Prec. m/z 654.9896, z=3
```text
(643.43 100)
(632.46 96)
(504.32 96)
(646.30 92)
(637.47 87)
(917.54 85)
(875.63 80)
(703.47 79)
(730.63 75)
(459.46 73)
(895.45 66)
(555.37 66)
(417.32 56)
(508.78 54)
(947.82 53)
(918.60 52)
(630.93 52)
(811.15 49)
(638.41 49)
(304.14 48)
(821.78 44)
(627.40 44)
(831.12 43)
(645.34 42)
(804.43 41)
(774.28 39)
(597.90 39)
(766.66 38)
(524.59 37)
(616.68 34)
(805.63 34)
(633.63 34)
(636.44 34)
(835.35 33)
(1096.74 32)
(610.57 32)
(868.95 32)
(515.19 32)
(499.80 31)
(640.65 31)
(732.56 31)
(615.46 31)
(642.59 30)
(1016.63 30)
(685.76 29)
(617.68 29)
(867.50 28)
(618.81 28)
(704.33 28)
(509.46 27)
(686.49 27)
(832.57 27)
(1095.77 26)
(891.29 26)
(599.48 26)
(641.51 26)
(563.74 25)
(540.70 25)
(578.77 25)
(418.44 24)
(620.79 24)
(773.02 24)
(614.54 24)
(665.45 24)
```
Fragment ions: y2 304.14, y3 417.32, b8++ 459.46, y4 504.32, b9++ 508.78, b11++ 630.93, y5 632.46, y5 isotope 633.63, y6-NH3 686.49, y6 703.47, y6 isotope 704.33, b13++ 730.63, b14++ 774.28, b7 804.43, y7 832.57, b8 917.54, b8 isotope 918.60, b9 1016.63
Proposed peptide: SFHDAFVIVDEAQSLER 0.99
Mods: none | Theoretical neutral mass: 1961.9483 Da | Mass error: -0.7 ppm | Explained intensity: 36% | Observed mass: 1961.947 Da | Order not shown by the fragments: S1-V7, E16-R17

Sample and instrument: Sample conditions: organism: Homo sapiens; material: ancient dental calculus; protein fraction: insoluble (GuHCl). For digestion, trypsin was used. The fragment scans are low resolution (about ±0.5 m/z).